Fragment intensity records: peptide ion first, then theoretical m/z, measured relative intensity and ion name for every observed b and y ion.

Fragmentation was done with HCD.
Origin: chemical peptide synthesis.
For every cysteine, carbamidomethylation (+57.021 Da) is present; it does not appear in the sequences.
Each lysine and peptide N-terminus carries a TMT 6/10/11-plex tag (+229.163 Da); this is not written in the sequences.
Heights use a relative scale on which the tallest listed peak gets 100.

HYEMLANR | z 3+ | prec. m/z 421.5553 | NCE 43
ion 175.119: 25.0 y1
ion 184.118: 10.0 b1^2+
ion 265.650: 3.0 b2^2+
ion 289.162: 6.0 y2
ion 330.171: 6.0 b3^2+
ion 360.199: 27.0 y3
ion 367.229: 100.0 b1
ion 473.283: 17.0 y4
ion 530.292: 13.0 b2
ion 604.324: 8.0 y5
ion 659.335: 9.0 b3
ion 733.366: 2.0 y6

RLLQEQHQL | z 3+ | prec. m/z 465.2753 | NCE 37
ion 132.102: 14.0 y1
ion 193.639: 8.0 b1^2+
ion 250.181: 2.0 b2^2+
ion 260.160: 5.0 y2
ion 306.723: 4.0 b3^2+
ion 370.753: 17.0 b4^2+
ion 386.271: 6.0 b1
ion 397.219: 3.0 y3
ion 435.274: 69.0 b5^2+
ion 499.303: 100.0 b6^2+
ion 567.833: 14.0 b7^2+
ion 612.439: 3.0 b3
ion 740.498: 3.0 b4
ion 869.541: 14.0 b5
ion 997.599: 15.0 b6

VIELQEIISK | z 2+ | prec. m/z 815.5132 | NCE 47
ion 329.239: 100.0 b1
ion 376.276: 20.0 y1
ion 442.323: 42.0 b2
ion 463.308: 32.0 y2
ion 571.365: 73.0 b3
ion 576.392: 16.0 y3
ion 684.449: 23.0 b4
ion 689.476: 7.0 y4
ion 812.508: 19.0 b5
ion 818.518: 4.0 y5
ion 941.551: 17.0 b6
ion 946.577: 2.0 y6
ion 1054.635: 2.0 b7

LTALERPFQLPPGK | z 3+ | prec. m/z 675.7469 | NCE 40
ion 265.679: 10.0 y3^2+
ion 314.205: 15.0 y4^2+
ion 343.254: 29.0 b1
ion 376.276: 23.0 y1
ion 433.297: 15.0 y2
ion 444.302: 10.0 b2
ion 457.287: 11.0 b6^2+
ion 515.339: 17.0 b3
ion 530.350: 50.0 y3
ion 579.348: 2.0 b8^2+
ion 627.403: 100.0 y4
ion 628.423: 39.0 b4
ion 634.887: 7.0 y9^2+
ion 643.377: 21.0 b9^2+
ion 699.409: 3.0 y10^2+
ion 699.919: 12.0 b10^2+
ion 740.487: 8.0 y5
ion 748.445: 6.0 b11^2+
ion 755.951: 3.0 y11^2+
ion 757.466: 19.0 b5
ion 791.469: 5.0 y12^2+
ion 825.482: 2.0 b13^2+
ion 841.993: 14.0 y13^2+
ion 868.545: 7.0 y6
ion 913.567: 4.0 b6
ion 1112.667: 10.0 y8
ion 1157.688: 3.0 b8
ion 1285.747: 6.0 b9
ion 1397.810: 1.0 y10
ion 1398.831: 7.0 b10

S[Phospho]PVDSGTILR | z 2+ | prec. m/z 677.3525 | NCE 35
ion 175.119: 63.0 y1
ion 288.203: 6.0 y2
ion 397.169: 77.0 b1
ion 401.287: 4.0 y3
ion 559.356: 7.0 y5
ion 593.290: 6.0 b3
ion 646.388: 100.0 y6
ion 708.317: 17.0 b4
ion 761.415: 17.0 y7
ion 852.370: 3.0 b6
ion 860.484: 9.0 y8
ion 957.536: 96.0 y9
ion 1066.502: 3.0 b8

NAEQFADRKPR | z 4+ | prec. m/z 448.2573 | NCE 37
ion 175.119: 59.0 y1
ion 262.515: 78.0 y4^3+
ion 272.172: 18.0 y2
ion 315.218: 12.0 y3^2+
ion 324.536: 5.0 y6^3+
ion 344.213: 53.0 b1
ion 373.559: 13.0 y7^3+
ion 393.269: 32.0 y4^2+
ion 415.250: 100.0 b2
ion 416.245: 68.0 y8^3+
ion 450.782: 10.0 y5^2+
ion 459.260: 4.0 y9^3+
ion 482.939: 8.0 y10^3+
ion 486.301: 26.0 y6^2+
ion 506.952: 5.0 b9^3+
ion 539.303: 37.0 b10^3+
ion 544.293: 85.0 b3
ion 559.835: 37.0 y7^2+
ion 623.865: 17.0 y8^2+
ion 672.351: 27.0 b4
ion 688.386: 10.0 y9^2+
ion 723.904: 17.0 y10^2+
ion 1005.484: 10.0 b7

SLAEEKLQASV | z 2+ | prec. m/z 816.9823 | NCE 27
ion 317.202: 13.0 b1
ion 404.214: 4.0 y4
ion 430.286: 15.0 b2
ion 501.323: 10.0 b3
ion 517.298: 2.0 y5
ion 558.837: 15.0 b6^2+
ion 615.379: 29.0 b7^2+
ion 630.366: 14.0 b4
ion 679.408: 88.0 b8^2+
ion 714.927: 100.0 b9^2+
ion 758.443: 74.0 b10^2+
ion 759.409: 11.0 b5
ion 874.556: 10.0 y6
ion 1003.599: 8.0 y7
ion 1116.667: 3.0 b6
ion 1203.678: 8.0 y9
ion 1229.751: 3.0 b7
ion 1316.762: 4.0 y10

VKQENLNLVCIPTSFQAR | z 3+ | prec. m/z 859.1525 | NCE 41
ion 175.119: 18.0 y1
ion 246.156: 4.0 y2
ion 329.239: 8.0 b1
ion 343.752: 4.0 b2^2+
ion 374.215: 3.0 y3
ion 403.711: 2.0 y7^2+
ion 407.781: 6.0 b3^2+
ion 472.302: 23.0 b4^2+
ion 521.283: 4.0 y4
ion 529.324: 59.0 b5^2+
ion 585.866: 28.0 b6^2+
ion 608.315: 7.0 y5
ion 642.887: 100.0 b7^2+
ion 699.429: 21.0 b8^2+
ion 709.363: 7.0 y6
ion 748.964: 6.0 b9^2+
ion 806.416: 45.0 y7
ion 814.555: 3.0 b3
ion 828.979: 1.0 b10^2+
ion 919.500: 7.0 y8
ion 943.598: 3.0 b4
ion 1057.641: 7.0 b5
ion 1079.530: 19.0 y9
ion 1170.725: 2.0 b6
ion 1178.599: 8.0 y10
ion 1284.768: 5.0 b7
ion 1291.683: 3.0 y11
ion 1405.726: 2.0 y12